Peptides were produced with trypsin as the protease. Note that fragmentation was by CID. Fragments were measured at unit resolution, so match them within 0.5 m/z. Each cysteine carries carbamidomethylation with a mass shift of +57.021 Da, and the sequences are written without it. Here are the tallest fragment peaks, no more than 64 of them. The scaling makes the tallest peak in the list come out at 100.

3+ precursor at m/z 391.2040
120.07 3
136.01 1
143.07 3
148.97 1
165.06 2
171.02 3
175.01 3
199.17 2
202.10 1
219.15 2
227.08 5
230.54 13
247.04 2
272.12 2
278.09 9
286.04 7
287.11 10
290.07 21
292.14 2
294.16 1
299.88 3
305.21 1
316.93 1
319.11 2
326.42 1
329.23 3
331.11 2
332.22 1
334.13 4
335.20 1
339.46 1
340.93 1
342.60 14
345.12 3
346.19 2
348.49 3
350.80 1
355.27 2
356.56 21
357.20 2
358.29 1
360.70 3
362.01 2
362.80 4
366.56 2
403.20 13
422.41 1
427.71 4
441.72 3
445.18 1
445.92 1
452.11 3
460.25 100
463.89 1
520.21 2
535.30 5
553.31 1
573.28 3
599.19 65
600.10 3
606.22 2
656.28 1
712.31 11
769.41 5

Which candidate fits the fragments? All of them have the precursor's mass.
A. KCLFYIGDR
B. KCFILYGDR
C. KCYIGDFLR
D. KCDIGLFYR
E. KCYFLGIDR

Option: E; peptide: KCYFLGIDR.

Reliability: almost certain, 99%
Marked peaks: imm. F (120.07); y1 (175.01); y4 2+ (230.54); y5-H2O 2+ (278.09); y5 2+ (287.11); y2 (290.07); b5 2+ (356.56); y6 2+ (360.70); y3 (403.20); b7 2+ (441.72); b3 (452.11); y4 (460.25); y5 (573.28); b4 (599.19); b4 M+1 (600.10); b5 (712.31); b6 (769.41)